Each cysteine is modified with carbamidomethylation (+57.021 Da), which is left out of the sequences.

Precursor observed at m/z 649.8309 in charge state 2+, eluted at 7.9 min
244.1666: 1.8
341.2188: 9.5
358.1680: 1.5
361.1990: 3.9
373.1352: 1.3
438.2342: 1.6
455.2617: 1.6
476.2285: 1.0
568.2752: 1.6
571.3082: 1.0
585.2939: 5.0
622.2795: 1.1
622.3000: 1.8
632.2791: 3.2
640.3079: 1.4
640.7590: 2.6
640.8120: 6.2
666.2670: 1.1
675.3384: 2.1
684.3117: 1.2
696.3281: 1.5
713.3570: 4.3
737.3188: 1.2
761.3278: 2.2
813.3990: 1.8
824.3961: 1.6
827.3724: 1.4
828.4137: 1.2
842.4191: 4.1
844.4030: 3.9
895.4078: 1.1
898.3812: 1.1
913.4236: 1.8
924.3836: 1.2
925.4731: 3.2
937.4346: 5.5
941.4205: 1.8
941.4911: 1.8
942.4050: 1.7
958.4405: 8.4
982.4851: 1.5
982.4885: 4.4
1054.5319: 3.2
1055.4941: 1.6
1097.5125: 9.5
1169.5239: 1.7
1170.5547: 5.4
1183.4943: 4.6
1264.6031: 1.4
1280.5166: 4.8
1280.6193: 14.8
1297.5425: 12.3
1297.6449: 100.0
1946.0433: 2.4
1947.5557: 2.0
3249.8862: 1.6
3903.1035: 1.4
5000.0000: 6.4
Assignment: KDNVQQMNPPK 99%
Modified residues: none
Chemical formula: C54H91N17O18S
Calculated monoisotopic mass: 1297.6449 Da
Share of listed intensity explained: 20%
Cleavages seen: 8 of 10
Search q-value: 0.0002
Neutral mass: 1297.647 Da
Explained peaks: 244.17 [y2]; 341.22 [y3]; 358.17 [b3]; 438.23 [y4-NH3]; 455.26 [y4]; 568.28 [b5-NH3]; 585.29 [b5]; 696.33 [b6-NH3]; 713.36 [b6]; 827.37 [b7-NH3]; 842.42 [y7]; 844.40 [b7]; 941.42 [b8-NH3]; 941.49 [y8]; 958.44 [b8]; 1055.49 [b9]; 1170.55 [y10]
Likely also present: NPGMHEPECAR, charge 2, m/z 649.28; its peaks: 632.28 [y5]; 666.27 [b6]; 761.33 [y6]; 898.38 [y7]; 1183.49 [y10]

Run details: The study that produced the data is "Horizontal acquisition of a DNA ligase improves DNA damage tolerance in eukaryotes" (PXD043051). Sample source (organism): Adineta vaga. Sample details: material: whole animal soluble protein extract. Protease for the digest: trypsin. Measurements were performed with timsTOF Pro as the instrument.